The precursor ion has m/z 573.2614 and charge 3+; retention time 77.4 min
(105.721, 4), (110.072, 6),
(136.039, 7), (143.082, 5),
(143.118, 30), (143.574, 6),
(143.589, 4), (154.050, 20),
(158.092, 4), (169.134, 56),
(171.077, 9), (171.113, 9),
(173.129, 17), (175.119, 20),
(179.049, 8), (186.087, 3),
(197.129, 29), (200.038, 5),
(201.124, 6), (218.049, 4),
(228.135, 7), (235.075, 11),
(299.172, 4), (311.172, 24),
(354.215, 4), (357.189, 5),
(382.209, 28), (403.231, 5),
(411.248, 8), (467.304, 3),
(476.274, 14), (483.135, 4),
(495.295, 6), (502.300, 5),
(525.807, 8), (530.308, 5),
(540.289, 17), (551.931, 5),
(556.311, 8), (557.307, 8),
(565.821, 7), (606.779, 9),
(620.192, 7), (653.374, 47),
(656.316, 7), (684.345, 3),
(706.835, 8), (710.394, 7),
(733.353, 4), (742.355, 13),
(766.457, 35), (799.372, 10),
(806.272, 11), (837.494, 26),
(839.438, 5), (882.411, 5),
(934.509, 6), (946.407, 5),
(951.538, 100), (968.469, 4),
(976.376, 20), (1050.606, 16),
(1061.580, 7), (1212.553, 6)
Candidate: SM[Oxidation]ATVDEEEHAVLDR
Confidence: almost certain, 99%
PTMs: oxidation on M2
Calculated mass: 1716.7625 Da
Precursor mass error: -0.1 ppm
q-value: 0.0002
Observed mass: 1716.762 Da
Order not shown by the fragments: S1-M2, D6-E8, H10-A11, L13-D14
Ion assignments:
y1	175.12
y13 2+	742.36
b2	235.08
y10 2+	606.78
b2-CH4SO	171.08
y5-NH3	556.31
y12 2+	706.84
y11 2+	656.32
y6	710.39
y10	1212.55
imm H	110.07
p-CH4SO 3+	551.93
y4	502.30
y3	403.23
y7	839.44
y1-NH3	158.09
y13-H2O 2+	733.35

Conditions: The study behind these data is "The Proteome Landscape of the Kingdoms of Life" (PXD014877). Conditions of this sample: organism: Gallus gallus; fraction: high-pH fraction 7. Proteins were subjected to digestion with trypsin. Instrument and fragmentation method: Q Exactive, HCD.